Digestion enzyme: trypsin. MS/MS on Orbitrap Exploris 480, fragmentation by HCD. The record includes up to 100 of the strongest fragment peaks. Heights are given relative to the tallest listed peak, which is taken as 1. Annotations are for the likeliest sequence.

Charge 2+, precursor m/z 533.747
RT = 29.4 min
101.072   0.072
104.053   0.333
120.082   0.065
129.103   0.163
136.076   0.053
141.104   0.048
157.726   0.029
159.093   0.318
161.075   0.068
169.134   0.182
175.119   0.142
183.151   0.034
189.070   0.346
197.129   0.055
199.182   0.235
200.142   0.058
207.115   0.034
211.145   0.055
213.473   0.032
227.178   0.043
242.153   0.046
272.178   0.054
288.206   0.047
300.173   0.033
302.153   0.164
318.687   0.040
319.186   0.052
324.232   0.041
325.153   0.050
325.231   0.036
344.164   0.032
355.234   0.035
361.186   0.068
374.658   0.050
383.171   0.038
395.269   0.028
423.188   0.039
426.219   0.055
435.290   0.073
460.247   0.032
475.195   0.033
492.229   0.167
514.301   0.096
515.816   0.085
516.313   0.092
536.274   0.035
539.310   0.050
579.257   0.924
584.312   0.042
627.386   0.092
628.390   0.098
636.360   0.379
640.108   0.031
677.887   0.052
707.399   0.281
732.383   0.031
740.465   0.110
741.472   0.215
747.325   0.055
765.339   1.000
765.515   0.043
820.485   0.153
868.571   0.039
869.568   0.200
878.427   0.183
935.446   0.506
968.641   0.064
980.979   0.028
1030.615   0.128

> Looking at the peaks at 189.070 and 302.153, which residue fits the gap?
Peak-to-peak difference 113.083; matches leucine or isoleucine (L/I), residue mass 113.084.

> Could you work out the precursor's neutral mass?
Computed: 1065.479 Da. Method: (m/z − 1.00728) × 2.

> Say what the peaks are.
104.053: Imm-M, 159.093: Imm-W, 161.075: a2+, 175.119: y1+, 189.070: b2+, 272.178: int LW-CO, 300.173: int LW, 302.153: b3+, 344.164: y3-NH3+, 361.186: y3+, 374.658: y6-NH3++, 383.171: y6++, 475.195: y4-NH3+, 492.229: y4+, 579.257: y5+, 747.325: y6-H2O+, 765.339: y6+, 878.427: y7+, 935.446: y8+

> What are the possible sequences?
{"MGLWSMGER": "99%"}